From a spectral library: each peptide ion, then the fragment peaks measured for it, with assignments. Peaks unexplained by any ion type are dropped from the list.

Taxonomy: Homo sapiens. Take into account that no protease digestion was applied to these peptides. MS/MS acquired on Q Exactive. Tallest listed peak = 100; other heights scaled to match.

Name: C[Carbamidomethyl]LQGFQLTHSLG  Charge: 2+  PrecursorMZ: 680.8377
    101.071,16 = immonium Q
    110.071,18 = immonium H
    120.081,21 = immonium F
    133.043,18 = a1+
    183.113,8 = internal SL-H2O
    201.123,5 = internal SL
    225.097,3 = internal HS
    239.115,3 = internal TH
    246.126,100 = a2+
    274.120,33 = b2+
    326.144,3 = internal THS
    333.153,2 = internal QGF
    385.151,3 = b3-NH3+
    395.201,3 = y4-H2O+
    402.180,21 = b3+
    413.211,15 = y4+
    514.260,10 = y5+
    578.269,3 = b10-NH3++
    627.341,4 = y6+
    738.381,5 = y7-NH3+
    902.466,4 = y8+
    959.493,26 = y9+
    1070.525,22 = y10-NH3+
    1087.530,5 = y10+
Est. probability: 99%

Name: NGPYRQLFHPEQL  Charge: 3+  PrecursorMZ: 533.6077
    101.070,16 = immonium Q
    110.072,65 = immonium H
    120.081,84 = immonium F
    132.102,50 = y1+
    144.076,22 = a2+
    172.071,18 = b2+
    199.107,16 = internal PE-CO
    227.102,37 = internal PE
    235.119,9 = internal HP
    242.150,13 = y2-H2O+
    243.133,24 = y2-NH3+
    355.161,48 = internal PEQ
    469.229,41 = y4-NH3+
    486.256,28 = y4+
    714.380,22 = y11++
    753.355,13 = y6-NH3+
    959.465,12 = b8-NH3+
    976.508,17 = b8+
    1085.559,19 = a9+
    1096.531,19 = b9-NH3+
    1113.561,47 = b9+
    1313.652,35 = y10-NH3+
    1322.631,53 = b11-NH3+
    1339.646,64 = b11+
    1410.704,25 = y11-NH3+
    1439.714,23 = a12+
    1450.682,26 = b12-NH3+
    1467.716,100 = b12+
    1484.749,21 = y12+
Est. probability: 99%